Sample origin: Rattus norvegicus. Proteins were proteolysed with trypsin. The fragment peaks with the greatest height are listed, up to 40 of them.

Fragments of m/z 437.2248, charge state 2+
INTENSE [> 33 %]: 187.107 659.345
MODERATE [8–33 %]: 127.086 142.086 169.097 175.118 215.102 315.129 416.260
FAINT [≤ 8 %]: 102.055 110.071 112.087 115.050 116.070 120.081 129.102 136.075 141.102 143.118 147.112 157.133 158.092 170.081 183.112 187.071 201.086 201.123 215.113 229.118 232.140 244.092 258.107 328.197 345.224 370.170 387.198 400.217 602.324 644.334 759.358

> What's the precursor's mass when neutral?
872.435 Da, where the mass equals 2 times (m/z − 1.00728).

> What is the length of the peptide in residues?
Residue count: 9.

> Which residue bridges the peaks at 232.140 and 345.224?
The gap equals 113.084 and corresponds to leucine or isoleucine (L/I), which has a residue mass of 113.084.

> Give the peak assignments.
175.118 -> y1 +R, 232.140 -> y2 +G, 345.224 -> y3 +L, 416.260 -> y4 +A, 602.324 -> y6 +GE, 659.345 -> y7 +G, 215.102 -> b2 +DV, 158.092 -> y1-NH3, 215.113 -> y2-NH3, 328.197 -> y3-NH3, 187.107 -> a2, 115.050 -> internal GG, 187.071 -> internal GE, 201.086 -> internal EA, 244.092 -> internal GGE, 258.107 -> internal GEA, 315.129 -> internal GGEA, 102.055 -> imm E, 112.087 -> imm R-NH3

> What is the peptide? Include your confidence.
1) DVGGEALGR 99%

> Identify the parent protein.
Hemoglobin subunit beta-1 (Hbb, P02091), residues 23 to 31 (shared; other genes: 1).

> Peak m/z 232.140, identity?
The signal at m/z 232.140 is annotated y2: the last 2 residues (GR), charge 1+.